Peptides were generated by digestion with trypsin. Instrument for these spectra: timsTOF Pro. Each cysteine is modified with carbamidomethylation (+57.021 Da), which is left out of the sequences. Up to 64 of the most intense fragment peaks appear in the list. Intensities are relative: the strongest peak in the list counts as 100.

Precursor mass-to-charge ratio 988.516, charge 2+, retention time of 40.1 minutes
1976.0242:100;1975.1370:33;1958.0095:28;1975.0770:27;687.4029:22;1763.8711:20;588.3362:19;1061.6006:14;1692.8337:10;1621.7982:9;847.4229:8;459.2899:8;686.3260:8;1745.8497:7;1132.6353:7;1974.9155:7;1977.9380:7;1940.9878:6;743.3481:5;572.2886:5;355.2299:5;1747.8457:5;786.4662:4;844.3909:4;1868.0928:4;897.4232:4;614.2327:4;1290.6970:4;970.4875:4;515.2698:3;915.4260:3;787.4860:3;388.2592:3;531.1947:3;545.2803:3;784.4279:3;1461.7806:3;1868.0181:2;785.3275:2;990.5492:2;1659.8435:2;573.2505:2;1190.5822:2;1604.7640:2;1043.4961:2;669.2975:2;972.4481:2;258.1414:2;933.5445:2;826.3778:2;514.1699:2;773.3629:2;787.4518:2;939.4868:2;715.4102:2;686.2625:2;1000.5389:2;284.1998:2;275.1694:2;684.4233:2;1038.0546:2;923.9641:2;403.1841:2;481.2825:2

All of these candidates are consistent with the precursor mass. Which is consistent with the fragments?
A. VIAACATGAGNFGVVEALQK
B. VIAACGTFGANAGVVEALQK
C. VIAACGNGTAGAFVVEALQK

It is C, VIAACGNGTAGAFVVEALQK.

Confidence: confident, 99%
Peak identities: y2-17 = 258.1414; y2 = 275.1694; b3 = 284.1998; b4 = 355.2299; y3 = 388.2592; y4 = 459.2899; b5 = 515.2698; b6 = 572.2886; y5 = 588.3362; b7-17 = 669.2975; b7 = 686.3260; y6 = 687.4029; b8 = 743.3481; y7 = 786.4662; b9-18 = 826.3778; b9 = 844.3909; b10-18 = 897.4232; b10 = 915.4260; y8 = 933.5445; b11 = 972.4481; b12 = 1043.4961; y10 = 1061.6006; y11 = 1132.6353; b13 = 1190.5822; y13 = 1290.6970; y15 = 1461.7806; y16-17 = 1604.7640; y16 = 1621.7982; y17 = 1692.8337; y18-18 = 1745.8497; y18 = 1763.8711; p = 1976.0242